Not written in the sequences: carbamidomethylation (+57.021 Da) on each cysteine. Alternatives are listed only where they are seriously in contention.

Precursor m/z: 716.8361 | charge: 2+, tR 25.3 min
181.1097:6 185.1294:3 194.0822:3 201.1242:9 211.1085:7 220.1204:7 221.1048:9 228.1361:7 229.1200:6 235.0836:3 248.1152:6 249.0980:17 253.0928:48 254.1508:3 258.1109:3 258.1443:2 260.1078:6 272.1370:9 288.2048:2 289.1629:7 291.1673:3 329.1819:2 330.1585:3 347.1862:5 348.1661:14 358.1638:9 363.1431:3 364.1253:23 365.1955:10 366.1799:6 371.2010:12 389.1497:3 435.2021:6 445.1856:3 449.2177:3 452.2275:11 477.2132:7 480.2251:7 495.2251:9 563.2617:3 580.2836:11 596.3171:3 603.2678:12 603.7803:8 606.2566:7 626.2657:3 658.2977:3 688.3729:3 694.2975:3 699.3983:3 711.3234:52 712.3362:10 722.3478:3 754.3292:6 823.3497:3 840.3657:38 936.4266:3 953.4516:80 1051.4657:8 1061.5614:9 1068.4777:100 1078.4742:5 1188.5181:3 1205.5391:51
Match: VQHDLEMQYNR - secure
Mods: none
Chemical formula: C60H93N19O20S
Calculated mass: 1431.6565 Da
Matched intensity: 74%
Bond coverage: 8 of 10
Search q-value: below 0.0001
Protein match: Cilia- and flagella-associated protein 53 (LMXM_23_1450, E9AWH7)
Residues: 190-200
Taxon: Leishmania mexicana
Neutral mass: 1431.658 Da
Stretches of unproven order: V1-Q2, N10-R11
Fragment annotation: {"y2+ +NR": 289.1629, "y3+ +Y": 452.2275, "y4+ +Q": 580.2836, "y5+ +M": 711.3234, "y6+ +E": 840.3657, "y7+ +L": 953.4516, "y8+ +D": 1068.4777, "y9+ +H": 1205.5391, "y9++": 603.2678, "b2+ +VQ": 228.1361, "b3+ +H": 365.1955, "b4+ +D": 480.2251, "b6+ +LE": 722.3478, "y2-NH3+": 272.1370, "y3-NH3+": 435.2021, "y4-NH3+": 563.2617, "y5-NH3+": 694.2975, "y6-NH3+": 823.3497, "y7-NH3+": 936.4266, "y8-NH3+": 1051.4657, "y9-NH3+": 1188.5181, "y10-H2O++": 658.2977, "b2-NH3+": 211.1085, "b3-H2O+": 347.1862, "b3-NH3+": 348.1661, "int. DL-CO": 201.1242, "int. DL": 229.1200, "int. HD": 253.0928, "int. MQ": 260.1078, "int. DLE": 358.1638, "int. HDL": 366.1799, "int. EMQ": 389.1497}

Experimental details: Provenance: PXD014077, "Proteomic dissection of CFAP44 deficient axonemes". Sample species: Leishmania mexicana MHOM/GT/2001/U1103. Conditions of this sample: strain: MHOM/GT/2001/U1103 Cas9 T7; material: flagellar skeletons (axonemes) of promastigotes; genotype: parental (Cas9 T7); extract: detergent- and salt-insoluble flagellar skeleton fraction. Digested with trypsin. Spectra from Q Exactive, fragmentation method HCD.